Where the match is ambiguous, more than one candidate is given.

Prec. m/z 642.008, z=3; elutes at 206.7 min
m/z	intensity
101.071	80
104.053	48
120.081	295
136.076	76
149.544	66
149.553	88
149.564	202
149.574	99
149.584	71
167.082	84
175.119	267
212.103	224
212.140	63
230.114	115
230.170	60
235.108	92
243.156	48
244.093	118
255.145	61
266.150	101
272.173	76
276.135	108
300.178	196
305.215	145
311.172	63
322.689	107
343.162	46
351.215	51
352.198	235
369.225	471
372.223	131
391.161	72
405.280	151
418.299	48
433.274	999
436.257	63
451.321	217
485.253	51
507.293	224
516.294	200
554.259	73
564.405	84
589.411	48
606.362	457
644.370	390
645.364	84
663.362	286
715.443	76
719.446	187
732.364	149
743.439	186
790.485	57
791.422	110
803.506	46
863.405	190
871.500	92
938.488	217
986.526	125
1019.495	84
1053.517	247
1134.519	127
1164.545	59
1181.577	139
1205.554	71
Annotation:
- y1, 175.119
- y2, 272.173
- y3, 369.225
- y4, 516.294
- y5, 663.362
- y6, 791.422
- y7, 938.488
- y8, 1053.517
- y9, 1181.577
- b1, 433.274
- b3, 644.370
- b4, 743.439
- b5, 871.500
- b6, 986.526
- y2-NH3, 255.145
- y3-H2O, 351.215
- y3-NH3, 352.198
- y9-NH3, 1164.545
- a1, 405.280
- a4, 715.443
- PN internal, 212.103
- QD internal, 244.093
- FQ internal, 276.135
- PNV internal, 311.172
- VQD internal, 343.162
- QDF internal, 391.161
- PNVQD internal, 554.259
- Imm-Q, 101.071
- Imm-F, 120.081
- cleaved tag, 305.215
Top candidate: [TMTpro]-QPNVQDFQFFPPR
Confidence: 0.99
Chemical formula: C84[13C]7H131N21[15N]2O23; Calculated monoisotopic mass: 1922.9964 Da; Explained intensity: 60%; Backbone bonds with an ion: 11 of 12; Residues whose order the peaks leave open: P2-N3

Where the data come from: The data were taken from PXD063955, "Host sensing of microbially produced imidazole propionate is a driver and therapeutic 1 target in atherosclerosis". Source species: Mus musculus. The proteins were cleaved with trypsin. Instrument: Orbitrap Fusion, HCD.